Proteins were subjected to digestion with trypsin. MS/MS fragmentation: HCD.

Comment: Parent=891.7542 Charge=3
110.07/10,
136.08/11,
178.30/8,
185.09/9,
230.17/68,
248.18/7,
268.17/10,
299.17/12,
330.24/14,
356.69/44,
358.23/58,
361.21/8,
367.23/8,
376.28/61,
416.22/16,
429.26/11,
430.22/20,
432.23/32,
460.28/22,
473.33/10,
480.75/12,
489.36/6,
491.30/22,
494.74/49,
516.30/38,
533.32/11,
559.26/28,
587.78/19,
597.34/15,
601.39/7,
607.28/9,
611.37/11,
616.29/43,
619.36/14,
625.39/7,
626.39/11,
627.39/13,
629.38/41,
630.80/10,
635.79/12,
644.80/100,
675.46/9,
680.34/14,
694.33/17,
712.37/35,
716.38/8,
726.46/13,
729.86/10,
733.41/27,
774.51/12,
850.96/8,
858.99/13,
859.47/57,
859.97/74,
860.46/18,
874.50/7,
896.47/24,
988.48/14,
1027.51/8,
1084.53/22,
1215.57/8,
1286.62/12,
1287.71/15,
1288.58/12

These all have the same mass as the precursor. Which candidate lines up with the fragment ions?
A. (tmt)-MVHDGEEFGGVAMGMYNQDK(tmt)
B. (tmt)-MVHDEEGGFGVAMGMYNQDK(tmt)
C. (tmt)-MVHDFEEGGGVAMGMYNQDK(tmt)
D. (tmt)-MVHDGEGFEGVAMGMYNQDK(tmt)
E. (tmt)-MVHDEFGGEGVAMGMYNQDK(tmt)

Answer: C

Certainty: 99%
Peaks accounted for: 110.07 is imm H; 136.08 is imm Y; 230.17 is intact tag; 299.17 is b3++; 356.69 is b4++; 361.21 is b1; 376.28 is y1; 430.22 is b5++; 460.28 is b2; 491.30 is y2; 494.74 is b6++; 559.26 is b7++; 587.78 is b8++; 597.34 is b3; 607.28 is b9-H2O++; 616.29 is b9++; 619.36 is y3; 635.79 is b10-H2O++; 644.80 is b10++; 694.33 is b11++; 712.37 is b4; 716.38 is y4-NH3; 729.86 is b12++; 733.41 is y4; 896.47 is y5; 988.48 is b6; 1027.51 is y6; 1084.53 is y7; 1215.57 is y8; 1288.58 is b10